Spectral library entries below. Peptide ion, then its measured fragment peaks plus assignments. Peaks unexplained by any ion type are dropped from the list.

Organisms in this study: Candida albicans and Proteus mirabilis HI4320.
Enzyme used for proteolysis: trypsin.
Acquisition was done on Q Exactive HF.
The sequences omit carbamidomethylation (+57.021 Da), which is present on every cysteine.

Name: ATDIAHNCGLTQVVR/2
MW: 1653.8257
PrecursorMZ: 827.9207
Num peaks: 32
155.081 20 b2-H2O
173.092 6 b2
175.119 42 y1
181.108 12 int AH-CO
201.123 20 int DI-CO
209.103 28 int AH
229.119 6 int DI
252.109 21 int HN
270.108 67 b3-H2O
274.187 12 y2
288.119 70 b3
330.166 6 int TDI
373.208 24 a4
373.257 8 y3
383.192 7 b4-H2O
401.202 11 b4
428.249 7 int TQVV
444.246 6 a5
472.240 8 b5
501.313 8 y4
592.302 10 y10++
602.365 16 y5
609.295 11 b6
715.444 8 y6
723.340 8 b7
772.470 30 y7
932.495 48 y8
1029.512 14 y9-NH3
1046.540 100 y9
1166.576 7 y10-NH3
1183.600 49 y10
1254.634 39 y11
Conf.: very strong

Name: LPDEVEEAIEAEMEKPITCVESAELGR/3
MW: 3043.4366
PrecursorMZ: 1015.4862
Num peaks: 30
175.119 10 y1
183.149 20 a2
185.092 9 int PD-CO
201.087 11 int EA
211.143 13 b2
213.086 33 int PD
245.077 8 int DE
261.089 8 int EM
312.118 7 int EEA-H2O
314.170 8 int EAI
326.169 9 b3
330.128 17 int EEA
342.129 53 int PDE
345.222 11 y3
441.199 30 int PDEV
443.213 7 int EEAI
455.214 23 b4
526.286 15 a5
554.278 8 b5
570.241 14 int PDEVE
632.339 14 y6
699.278 8 int PDEVEE
761.377 12 y7
860.436 9 y8
883.401 17 b8
1020.472 11 y9
1121.530 20 y10
1234.603 7 y11
1331.659 100 y12
1459.745 9 y13
Conf.: very strong

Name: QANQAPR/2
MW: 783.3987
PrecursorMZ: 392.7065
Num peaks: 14
158.092 31 y1-NH3
169.098 20 int AP
172.108 22 a2
175.118 83 y1
182.092 55 b2-H2O
183.076 27 b2-NH3
255.144 96 y2-NH3
272.173 100 y2
297.118 37 b3-NH3
343.208 53 y3
454.238 48 y4-NH3
471.265 37 y4
585.313 84 y5
656.344 33 y6
Conf.: very strong

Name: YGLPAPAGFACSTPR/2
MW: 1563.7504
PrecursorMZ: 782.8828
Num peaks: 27
120.081 7 immonium F
136.076 18 immonium Y
141.102 66 int PA-CO
169.097 57 int PA
175.119 5 y1
183.148 4 int LP-CO
193.097 6 a2
211.144 5 int LP
221.092 31 b2
226.118 18 int PAG
255.145 8 y2-NH3
266.149 5 int PAP
268.166 4 int GLP
272.171 12 y2
334.175 5 b3
373.186 6 int PAGF
444.226 8 int PAGFA
460.250 7 y4
532.253 11 y10++
620.280 14 y5
691.316 28 y6
838.385 12 y7
895.408 55 y8
966.444 36 y9
1063.496 100 y10
1134.535 15 y11
1231.587 40 y12
Conf.: very strong

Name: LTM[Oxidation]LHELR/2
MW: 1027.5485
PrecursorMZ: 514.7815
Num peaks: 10
158.092 20 y1-NH3
175.119 100 y1
187.144 14 a2
197.129 9 b2-H2O
271.177 34 y2-NH3
288.203 31 y2
417.245 14 y3
554.307 36 y4
667.393 22 y5
750.429 22 y6-CH4SO
Conf.: very strong